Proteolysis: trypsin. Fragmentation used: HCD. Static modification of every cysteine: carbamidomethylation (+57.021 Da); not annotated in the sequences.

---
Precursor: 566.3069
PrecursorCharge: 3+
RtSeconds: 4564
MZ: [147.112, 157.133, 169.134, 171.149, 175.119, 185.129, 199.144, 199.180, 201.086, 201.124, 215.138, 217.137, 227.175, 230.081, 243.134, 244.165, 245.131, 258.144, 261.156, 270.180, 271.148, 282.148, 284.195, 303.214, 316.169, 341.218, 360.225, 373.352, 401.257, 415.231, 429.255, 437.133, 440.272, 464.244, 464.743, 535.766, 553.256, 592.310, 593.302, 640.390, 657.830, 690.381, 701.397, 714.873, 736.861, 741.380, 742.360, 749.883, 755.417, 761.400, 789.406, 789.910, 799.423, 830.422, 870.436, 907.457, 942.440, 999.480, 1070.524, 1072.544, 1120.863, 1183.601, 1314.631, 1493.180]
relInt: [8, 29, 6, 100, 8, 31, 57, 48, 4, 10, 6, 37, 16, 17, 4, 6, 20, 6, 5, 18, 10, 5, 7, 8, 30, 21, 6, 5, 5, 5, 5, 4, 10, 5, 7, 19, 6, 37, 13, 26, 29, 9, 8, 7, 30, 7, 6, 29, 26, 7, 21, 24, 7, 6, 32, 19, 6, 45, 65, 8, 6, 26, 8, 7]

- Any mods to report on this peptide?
  The answer is no.

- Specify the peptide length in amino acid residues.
  15 amino acid residues.

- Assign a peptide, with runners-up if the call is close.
    VVALMLAEDDSIHRK: 0.99

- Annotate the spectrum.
  147.112,y1
157.133,internal-AL-28
171.149,a2
185.129,internal-AL
199.144,b2
201.086,internal-AE
201.124,internal-SI
217.137,internal-LM-28
245.131,internal-LM
270.180,b3
284.195,internal-VAL
303.214,y2
316.169,internal-ALM
429.255,internal-ALML
440.272,y3
535.766,y9^2
592.310,y10^2
640.390,y5
657.830,y11^2
741.380,y13-17^2
749.883,y13^2
755.417,y6
799.423,y14^2
870.436,y7
999.480,y8
1070.524,y9
1183.601,y10
1314.631,y11

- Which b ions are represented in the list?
  b2 and b3.